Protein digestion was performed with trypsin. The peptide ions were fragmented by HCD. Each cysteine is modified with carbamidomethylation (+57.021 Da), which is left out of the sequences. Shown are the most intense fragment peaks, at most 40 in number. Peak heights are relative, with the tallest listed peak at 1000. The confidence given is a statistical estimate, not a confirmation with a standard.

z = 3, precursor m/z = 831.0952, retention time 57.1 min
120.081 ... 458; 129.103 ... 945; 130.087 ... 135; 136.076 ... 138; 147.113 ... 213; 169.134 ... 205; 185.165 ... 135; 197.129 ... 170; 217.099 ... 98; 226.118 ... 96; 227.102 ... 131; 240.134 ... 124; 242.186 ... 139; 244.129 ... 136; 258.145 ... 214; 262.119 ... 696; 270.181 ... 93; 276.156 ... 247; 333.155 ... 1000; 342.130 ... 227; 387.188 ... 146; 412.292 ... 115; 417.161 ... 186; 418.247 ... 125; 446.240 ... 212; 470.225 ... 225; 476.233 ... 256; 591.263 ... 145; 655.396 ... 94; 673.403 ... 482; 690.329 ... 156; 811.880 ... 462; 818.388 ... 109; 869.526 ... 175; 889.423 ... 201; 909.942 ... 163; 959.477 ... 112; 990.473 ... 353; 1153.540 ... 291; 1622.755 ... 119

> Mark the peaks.
120.081 (immonium F) | 129.103 (y1-H2O) | 130.087 (y1-NH3) | 136.076 (immonium Y) | 147.113 (y1) | 169.134 (int VP-CO) | 197.129 (int VP) | 227.102 (int PE) | 242.186 (int LK) | 244.129 (int DK) | 258.145 (y2-H2O) | 262.119 (b2) | 276.156 (y2) | 333.155 (b3) | 342.130 (int PED) | 387.188 (y3-H2O) | 412.292 (int ALKV) | 418.247 (a4) | 446.240 (b4) | 470.225 (int PEDK) | 476.233 (y4) | 591.263 (y5) | 655.396 (b6-H2O) | 673.403 (b6) | 690.329 (y6) | 811.880 (y14++) | 818.388 (y7) | 869.526 (b8) | 889.423 (y8) | 909.942 (y16++) | 959.477 (y17++) | 990.473 (y9) | 1153.540 (y10) | 1622.755 (y14)

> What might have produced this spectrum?
FNALKVPVPEDKYTAQVDAEEK, probability 0.99